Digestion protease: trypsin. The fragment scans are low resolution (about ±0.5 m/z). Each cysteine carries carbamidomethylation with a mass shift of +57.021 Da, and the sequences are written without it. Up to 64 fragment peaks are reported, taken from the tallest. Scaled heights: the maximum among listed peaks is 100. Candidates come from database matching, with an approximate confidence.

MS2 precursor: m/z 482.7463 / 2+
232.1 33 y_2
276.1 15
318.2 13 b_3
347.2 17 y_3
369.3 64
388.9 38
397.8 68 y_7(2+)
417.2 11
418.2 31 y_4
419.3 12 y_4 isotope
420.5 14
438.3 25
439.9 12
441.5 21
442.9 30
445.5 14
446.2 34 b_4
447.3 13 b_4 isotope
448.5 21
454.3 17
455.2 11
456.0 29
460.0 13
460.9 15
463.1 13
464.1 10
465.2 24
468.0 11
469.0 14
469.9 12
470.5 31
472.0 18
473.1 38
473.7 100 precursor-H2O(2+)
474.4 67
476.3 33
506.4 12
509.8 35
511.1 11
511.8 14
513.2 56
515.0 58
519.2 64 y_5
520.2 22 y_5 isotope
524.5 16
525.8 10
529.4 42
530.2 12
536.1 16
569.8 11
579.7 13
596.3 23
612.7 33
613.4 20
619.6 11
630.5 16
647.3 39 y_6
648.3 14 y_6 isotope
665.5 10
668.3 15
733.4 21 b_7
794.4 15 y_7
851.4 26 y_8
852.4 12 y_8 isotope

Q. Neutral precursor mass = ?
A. Take the m/z, subtract 1.00728, multiply what remains by 2, and you get 963.478 Da.

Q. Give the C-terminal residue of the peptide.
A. R, arginine.

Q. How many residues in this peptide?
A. The peptide is 9 residues long.

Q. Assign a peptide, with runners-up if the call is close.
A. IGFQTADGR
P(correct): 0.99

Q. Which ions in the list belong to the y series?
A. y2, y3, y4, y5, y6, y7 and y8.

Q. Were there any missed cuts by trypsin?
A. No, none.